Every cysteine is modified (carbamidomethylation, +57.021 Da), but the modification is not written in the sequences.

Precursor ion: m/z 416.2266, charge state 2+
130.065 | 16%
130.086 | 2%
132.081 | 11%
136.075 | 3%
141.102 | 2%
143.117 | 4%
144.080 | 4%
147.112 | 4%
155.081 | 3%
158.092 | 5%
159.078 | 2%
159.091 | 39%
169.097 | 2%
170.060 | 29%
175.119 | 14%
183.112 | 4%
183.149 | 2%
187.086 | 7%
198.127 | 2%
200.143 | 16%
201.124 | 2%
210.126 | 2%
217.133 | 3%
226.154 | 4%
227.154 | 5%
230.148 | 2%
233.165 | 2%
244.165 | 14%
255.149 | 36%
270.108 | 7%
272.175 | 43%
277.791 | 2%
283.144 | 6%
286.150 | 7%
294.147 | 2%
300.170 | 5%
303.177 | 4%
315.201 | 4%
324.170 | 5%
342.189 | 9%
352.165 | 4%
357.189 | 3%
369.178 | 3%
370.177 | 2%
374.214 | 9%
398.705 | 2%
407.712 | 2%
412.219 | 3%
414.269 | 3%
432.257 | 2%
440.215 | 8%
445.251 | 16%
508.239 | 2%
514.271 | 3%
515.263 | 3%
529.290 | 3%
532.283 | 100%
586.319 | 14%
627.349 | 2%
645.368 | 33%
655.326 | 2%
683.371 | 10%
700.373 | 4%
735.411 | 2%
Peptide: WLSAAGAR
Match confidence: confident, 99%
Other contenders: none in contention
Mass error: -1.5 ppm; Bonds covered: 6 of 7; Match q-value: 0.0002; Stretches of unproven order: G6-A7
Annotated peaks:
  158.092 y1-NH3+
  159.078 int(SA)
  159.091 imm(W)
  175.119 y1+
  183.112 int(LS-H2O)
  201.124 int(LS)
  272.175 a2+
  286.150 y3-NH3+
  300.170 b2+
  303.177 y3+
  357.189 y4-NH3+
  374.214 y4+
  407.712 parent-NH3++
  445.251 y5+
  514.271 y6-H2O+
  532.283 y6+
  645.368 y7+
Looks chimeric with: FPGDVAPK [z=2] - y1+ 147.112, y2+ 244.165, y3+ 315.201, y4+ 414.269, y6+ 586.319, y7+ 683.371

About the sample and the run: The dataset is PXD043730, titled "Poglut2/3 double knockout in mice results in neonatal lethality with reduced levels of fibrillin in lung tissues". Species: Mus musculus. Proteolysis was carried out with trypsin. Which instrument and fragmentation? Q Exactive and HCD.